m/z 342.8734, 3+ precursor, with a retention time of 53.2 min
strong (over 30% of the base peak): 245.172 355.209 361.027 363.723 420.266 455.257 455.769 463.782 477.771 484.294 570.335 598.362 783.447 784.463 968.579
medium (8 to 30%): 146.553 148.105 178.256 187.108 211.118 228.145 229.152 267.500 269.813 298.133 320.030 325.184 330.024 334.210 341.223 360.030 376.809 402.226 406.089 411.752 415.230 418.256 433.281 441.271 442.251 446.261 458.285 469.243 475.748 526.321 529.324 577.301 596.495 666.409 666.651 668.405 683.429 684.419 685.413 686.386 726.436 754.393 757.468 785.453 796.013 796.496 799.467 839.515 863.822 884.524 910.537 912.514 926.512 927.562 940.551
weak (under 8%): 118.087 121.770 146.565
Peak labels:
118.09	y1
686.39	y6
799.47	y7
458.29	z4
783.45	z7
228.15	b2
355.21	b6^2
411.75	b7^2
245.17	c2
570.34	c5
726.44	c6
363.72	c6^2
839.52	c7
420.27	c7^2
463.78	c8^2
187.11	y2-18
211.12	b2-17
446.26	b8-18^2
Candidate: ARLPDRLSV
Match confidence: almost certain, 99%
Modified residues: none; Chemical formula: C44H79N15O13; Theoretical neutral mass: 1025.5982 Da; Mass error: +0.2 ppm; Matched intensity: 41%; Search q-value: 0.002; Protein's organism: Homo sapiens; Precursor neutral mass: 1025.598 Da; Residues whose order the peaks leave open: A1-R2, P4-D5

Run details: The sample analysed here came from Homo sapiens. Recorded for this sample: clinical group: acute myeloid leukemia; extract: HLA-bound peptides (immunoprecipitation). The experiment did not involve protease digestion of the sample. Precursors were fragmented using EThcD.